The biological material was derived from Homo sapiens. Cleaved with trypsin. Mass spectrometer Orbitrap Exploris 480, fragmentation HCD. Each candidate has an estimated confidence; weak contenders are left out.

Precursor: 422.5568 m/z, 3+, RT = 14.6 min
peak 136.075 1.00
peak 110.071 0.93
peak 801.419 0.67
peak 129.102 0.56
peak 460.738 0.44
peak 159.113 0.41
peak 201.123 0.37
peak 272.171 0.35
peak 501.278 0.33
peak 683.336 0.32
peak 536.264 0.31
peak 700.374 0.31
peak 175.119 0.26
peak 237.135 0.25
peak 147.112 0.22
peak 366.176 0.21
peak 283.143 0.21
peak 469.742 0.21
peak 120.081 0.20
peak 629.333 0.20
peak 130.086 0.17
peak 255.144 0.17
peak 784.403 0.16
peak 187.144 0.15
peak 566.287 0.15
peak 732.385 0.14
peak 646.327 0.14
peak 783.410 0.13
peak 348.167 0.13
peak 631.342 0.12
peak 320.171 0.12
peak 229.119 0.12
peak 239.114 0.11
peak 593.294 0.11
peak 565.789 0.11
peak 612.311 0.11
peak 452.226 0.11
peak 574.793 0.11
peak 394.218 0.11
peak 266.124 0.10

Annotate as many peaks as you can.
175.119: y1 +R; 272.171: y2 +P; 501.278: y4 +TQ; 629.333: y5 +Q; 700.374: y6 +A; 801.419: y7 +T; 469.742: y8++ +H; 229.119: b2 +VE; 566.287: b5 +VHT; 255.144: y2-NH3; 612.311: y5-NH3; 683.336: y6-NH3; 783.410: y7-H2O; 784.403: y7-NH3; 460.738: y8-H2O++; 574.793: y10-H2O++; 201.123: a2; 237.135: internal-VH; 239.114: internal-HT; 348.167: internal-EVH-H2O; 366.176: internal-EVH; 110.071: immonium H

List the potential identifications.
#1 VEVHTAQTQPR - 0.99

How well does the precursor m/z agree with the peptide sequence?
The expected m/z is 422.5581, making the error -3.0 ppm.

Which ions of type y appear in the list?
y1, y2, y4, y5, y6, y7 and y8.

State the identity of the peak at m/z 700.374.
The peak at m/z 700.374 is y6: the last 6 residues (AQTQPR), charge 1+.

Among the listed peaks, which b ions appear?
b2 and b5.